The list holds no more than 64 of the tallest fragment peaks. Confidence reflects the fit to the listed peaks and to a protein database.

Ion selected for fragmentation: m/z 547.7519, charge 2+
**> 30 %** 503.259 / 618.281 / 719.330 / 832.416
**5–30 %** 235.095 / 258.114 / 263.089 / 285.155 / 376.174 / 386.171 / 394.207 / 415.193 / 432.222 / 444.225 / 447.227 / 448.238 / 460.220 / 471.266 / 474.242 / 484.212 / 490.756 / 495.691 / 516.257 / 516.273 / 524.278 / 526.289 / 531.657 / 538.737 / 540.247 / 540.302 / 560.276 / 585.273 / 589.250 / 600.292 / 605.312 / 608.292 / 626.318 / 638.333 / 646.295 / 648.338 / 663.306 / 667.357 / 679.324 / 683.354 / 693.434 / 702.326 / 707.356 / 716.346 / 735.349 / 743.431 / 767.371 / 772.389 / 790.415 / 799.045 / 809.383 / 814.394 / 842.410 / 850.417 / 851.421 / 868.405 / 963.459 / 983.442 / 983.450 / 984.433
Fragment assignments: 432.22 y4, 503.26 y5, 618.28 y6, 719.33 y7, 832.42 y8, 963.46 y9, 263.09 b2, 376.17 b3, 415.19 y4-NH3, 235.10 a2
Top hit: MMLTDAGAER (confidence 99%)
Mods: none
Molecular formula: C43H75N13O16S2
Calculated monoisotopic mass: 1093.4896 Da
Error: -0.3 ppm
Explained intensity: 41%
Backbone bonds with an ion: 6 of 9
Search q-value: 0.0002
Order not shown by the fragments: G7-R10

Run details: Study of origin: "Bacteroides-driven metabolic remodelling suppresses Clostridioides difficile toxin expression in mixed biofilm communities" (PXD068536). Source organism: Phocaeicola dorei CL02T00C15. Sample conditions: strain: CL02T00C15; medium: SAB+ broth. Proteins were digested with trypsin. Source instrument: timsTOF Pro.